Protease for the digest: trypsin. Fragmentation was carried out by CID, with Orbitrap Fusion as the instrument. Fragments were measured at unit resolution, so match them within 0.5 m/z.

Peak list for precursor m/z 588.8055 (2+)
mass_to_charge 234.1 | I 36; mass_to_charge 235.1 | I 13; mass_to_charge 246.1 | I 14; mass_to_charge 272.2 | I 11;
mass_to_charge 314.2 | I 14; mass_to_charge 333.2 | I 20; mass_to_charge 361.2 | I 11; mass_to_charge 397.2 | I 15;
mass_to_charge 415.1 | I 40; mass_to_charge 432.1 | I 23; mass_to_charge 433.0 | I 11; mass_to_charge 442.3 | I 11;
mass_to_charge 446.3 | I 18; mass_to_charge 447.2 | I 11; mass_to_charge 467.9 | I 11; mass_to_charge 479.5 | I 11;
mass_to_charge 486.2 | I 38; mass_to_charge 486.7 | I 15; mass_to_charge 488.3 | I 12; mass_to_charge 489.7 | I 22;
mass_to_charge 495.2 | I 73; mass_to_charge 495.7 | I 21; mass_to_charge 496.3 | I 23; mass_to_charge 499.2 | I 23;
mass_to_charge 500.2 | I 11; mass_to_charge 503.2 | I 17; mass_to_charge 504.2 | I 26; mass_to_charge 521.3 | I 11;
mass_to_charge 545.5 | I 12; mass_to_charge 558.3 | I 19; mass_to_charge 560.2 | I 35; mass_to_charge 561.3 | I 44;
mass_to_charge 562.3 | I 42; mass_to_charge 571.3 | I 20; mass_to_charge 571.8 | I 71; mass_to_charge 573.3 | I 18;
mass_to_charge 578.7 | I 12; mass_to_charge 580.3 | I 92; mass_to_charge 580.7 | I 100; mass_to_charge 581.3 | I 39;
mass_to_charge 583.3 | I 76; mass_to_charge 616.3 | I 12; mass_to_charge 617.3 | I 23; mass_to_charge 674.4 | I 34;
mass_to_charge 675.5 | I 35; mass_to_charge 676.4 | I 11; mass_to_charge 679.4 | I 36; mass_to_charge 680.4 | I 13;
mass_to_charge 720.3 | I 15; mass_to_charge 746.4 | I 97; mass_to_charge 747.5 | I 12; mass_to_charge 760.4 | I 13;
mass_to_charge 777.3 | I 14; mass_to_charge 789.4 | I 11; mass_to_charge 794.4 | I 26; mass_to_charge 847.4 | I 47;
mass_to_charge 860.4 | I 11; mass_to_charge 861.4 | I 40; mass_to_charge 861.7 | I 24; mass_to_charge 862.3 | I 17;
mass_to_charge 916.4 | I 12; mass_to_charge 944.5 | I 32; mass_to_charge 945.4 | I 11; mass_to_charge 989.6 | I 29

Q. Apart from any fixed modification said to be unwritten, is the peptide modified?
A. None to report.

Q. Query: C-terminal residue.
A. K, that is, lysine.

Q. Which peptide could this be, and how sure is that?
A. TSQDAIDLVSK
How sure: firm, 99%
Lower-ranked matches: none found

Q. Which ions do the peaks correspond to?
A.
mz,ion
234.1,y2
333.2,y3
415.1,b4-17
432.1,b4
446.3,y4
495.2,y9^2
503.2,b5
561.3,y5
616.3,b6
674.4,y6
860.4,y8

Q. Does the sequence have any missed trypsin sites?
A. Count: 0.

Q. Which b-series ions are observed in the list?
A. b4, b5 and b6.